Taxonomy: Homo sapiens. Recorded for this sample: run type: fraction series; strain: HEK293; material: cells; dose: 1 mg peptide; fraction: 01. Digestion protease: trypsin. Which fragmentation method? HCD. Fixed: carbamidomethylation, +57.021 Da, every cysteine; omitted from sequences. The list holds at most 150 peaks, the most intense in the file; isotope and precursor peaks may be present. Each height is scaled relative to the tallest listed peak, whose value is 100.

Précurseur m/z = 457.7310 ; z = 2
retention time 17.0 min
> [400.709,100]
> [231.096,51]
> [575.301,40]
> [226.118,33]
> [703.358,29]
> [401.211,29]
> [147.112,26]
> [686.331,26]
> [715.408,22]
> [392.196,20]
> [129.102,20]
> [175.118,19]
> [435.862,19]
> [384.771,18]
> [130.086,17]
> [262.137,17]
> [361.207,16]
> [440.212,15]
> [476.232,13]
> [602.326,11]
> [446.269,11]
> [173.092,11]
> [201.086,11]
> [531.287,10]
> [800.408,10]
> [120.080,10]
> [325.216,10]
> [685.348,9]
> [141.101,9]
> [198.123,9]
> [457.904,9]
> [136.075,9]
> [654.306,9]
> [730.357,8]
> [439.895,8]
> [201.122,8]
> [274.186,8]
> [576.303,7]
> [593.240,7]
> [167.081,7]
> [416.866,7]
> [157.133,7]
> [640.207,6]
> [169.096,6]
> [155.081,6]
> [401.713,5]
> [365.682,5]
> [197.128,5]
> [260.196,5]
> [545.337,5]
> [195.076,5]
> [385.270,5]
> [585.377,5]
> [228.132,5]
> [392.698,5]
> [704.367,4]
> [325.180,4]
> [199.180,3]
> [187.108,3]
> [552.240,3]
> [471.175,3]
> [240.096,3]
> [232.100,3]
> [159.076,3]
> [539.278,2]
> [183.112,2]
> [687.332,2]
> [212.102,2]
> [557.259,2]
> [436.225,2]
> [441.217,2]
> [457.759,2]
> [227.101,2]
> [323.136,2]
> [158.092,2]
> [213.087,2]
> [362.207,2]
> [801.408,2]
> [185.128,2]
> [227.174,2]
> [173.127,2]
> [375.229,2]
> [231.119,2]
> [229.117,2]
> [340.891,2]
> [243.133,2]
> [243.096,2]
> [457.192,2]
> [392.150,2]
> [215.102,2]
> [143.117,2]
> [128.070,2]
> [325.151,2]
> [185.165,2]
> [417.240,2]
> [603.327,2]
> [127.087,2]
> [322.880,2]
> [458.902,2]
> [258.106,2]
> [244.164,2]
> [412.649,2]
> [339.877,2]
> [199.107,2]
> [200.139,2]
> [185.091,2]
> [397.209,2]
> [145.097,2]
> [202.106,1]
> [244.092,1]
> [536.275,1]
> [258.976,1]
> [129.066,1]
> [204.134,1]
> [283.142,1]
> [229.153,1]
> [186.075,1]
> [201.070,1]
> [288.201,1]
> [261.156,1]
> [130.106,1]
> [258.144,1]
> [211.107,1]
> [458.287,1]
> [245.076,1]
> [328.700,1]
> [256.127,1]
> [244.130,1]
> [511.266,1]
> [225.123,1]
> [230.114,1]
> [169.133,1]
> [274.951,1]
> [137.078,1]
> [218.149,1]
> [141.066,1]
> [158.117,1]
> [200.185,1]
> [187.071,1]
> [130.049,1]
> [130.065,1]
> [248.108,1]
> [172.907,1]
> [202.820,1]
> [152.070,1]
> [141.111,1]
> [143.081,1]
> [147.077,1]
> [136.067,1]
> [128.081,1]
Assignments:
129.102: y1-H2O
130.086: y1-NH3
147.112: y1
212.102: b2
244.130: y2-H2O
262.137: y2
323.136: b3-NH3
361.207: y3
362.207: y3 M+1
392.196: y7-NH3++
392.698: y7-NH3++ M+1
400.709: y7++
401.211: y7++ M+1
401.713: y7++ M+2
440.212: internal PQVD
441.217: internal PQVD M+1
476.232: y4
539.278: internal PQVDV
575.301: y5
576.303: y5 M+1
654.306: internal PQVDVD
685.348: y6-H2O
686.331: y6-NH3
687.332: y6-NH3 M+1
703.358: y6
704.367: y6 M+1
800.408: y7
801.408: y7 M+1
Peptide matches:
- (carb)-APQVDVDK (confidence 99%)
Formula: C38H63N11O15
Error: -3.3 ppm
Matched intensity: 45%
Cleavages seen: 7 of 7
Protein match: Glycine--tRNA ligase (GARS1, P41250)
Location: 86-93
Organism: Homo sapiens
Precursor neutral mass: 913.447 Da
Residues the ladder does not order: none